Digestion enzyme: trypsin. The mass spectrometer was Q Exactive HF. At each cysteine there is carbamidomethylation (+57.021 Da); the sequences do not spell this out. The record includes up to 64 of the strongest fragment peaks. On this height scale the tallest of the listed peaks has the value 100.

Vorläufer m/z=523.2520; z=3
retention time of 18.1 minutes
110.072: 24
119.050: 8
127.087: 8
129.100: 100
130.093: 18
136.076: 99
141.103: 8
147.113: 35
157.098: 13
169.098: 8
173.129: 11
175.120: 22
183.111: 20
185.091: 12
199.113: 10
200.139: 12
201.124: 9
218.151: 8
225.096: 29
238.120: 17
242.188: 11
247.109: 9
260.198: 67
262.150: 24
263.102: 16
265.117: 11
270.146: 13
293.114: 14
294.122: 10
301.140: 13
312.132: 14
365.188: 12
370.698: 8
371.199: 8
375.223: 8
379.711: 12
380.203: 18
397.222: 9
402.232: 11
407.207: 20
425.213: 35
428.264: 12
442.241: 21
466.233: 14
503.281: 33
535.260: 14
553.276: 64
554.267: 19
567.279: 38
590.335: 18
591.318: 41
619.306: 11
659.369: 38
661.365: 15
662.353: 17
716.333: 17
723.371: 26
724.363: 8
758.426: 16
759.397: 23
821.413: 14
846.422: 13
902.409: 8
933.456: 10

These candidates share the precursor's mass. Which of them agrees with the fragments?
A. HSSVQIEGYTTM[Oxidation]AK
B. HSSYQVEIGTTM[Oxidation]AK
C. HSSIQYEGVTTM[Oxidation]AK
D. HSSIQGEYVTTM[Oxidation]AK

Final answer: C, HSSIQYEGVTTM[Oxidation]AK. b and y ions matched in the spectrum: 7 for A, 7 for B, 12 for C and 10 for D.

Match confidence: very strong
Peak identities: 110.072 -> imm H; 136.076 -> imm Y; 147.113 -> y(1)+; 200.139 -> y(2)-H2O+; 201.124 -> y(2)-NH3+; 218.151 -> y(2)+; 225.096 -> b(2)+; 294.122 -> b(3)-H2O+; 312.132 -> b(3)+; 365.188 -> y(3)+; 397.222 -> a(4)+; 402.232 -> y(4)-CH4SO+; 407.207 -> b(4)-H2O+; 425.213 -> b(4)+; 466.233 -> y(4)+; 503.281 -> y(5)-CH4SO+; 535.260 -> b(5)-H2O+; 553.276 -> b(5)+; 567.279 -> y(5)+; 659.369 -> y(7)-CH4SO+; 716.333 -> b(6)+; 723.371 -> y(7)+; 902.409 -> b(8)+